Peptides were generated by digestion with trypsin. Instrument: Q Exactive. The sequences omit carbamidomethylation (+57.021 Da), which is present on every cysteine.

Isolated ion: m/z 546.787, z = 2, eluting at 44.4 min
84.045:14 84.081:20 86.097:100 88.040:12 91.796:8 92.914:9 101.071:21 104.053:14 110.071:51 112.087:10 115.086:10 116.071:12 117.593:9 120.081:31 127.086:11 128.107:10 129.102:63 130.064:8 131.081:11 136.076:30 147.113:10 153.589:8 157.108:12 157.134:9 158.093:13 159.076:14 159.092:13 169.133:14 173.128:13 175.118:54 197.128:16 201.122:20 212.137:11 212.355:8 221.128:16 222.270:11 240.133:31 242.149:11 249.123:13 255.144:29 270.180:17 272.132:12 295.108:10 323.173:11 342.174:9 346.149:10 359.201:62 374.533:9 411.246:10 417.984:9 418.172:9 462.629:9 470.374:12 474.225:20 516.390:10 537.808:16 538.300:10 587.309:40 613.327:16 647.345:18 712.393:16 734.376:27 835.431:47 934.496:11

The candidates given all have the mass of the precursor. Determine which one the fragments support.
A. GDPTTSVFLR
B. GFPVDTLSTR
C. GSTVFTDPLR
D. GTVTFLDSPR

Choose D, GTVTFLDSPR. Per candidate, the matched b and y ions number 1 for A, 1 for B, 1 for C and 8 for D.

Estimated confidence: secure, 99%
Labelled peaks: y1 = 175.118, y3 = 359.201, y4 = 474.225, y5 = 587.309, y7 = 835.431, y8 = 934.496, b2 = 159.076, b7 = 734.376, y1-18 = 157.108, y1-17 = 158.093, y2-17 = 255.144, y3-17 = 342.174, b3-18 = 240.133, a2 = 131.081, TV-28 internal = 173.128, TV internal = 201.122, TF-28 internal = 221.128, TF internal = 249.123, imm L/I = 86.097, imm D = 88.040, imm R-17 = 112.087, imm F = 120.081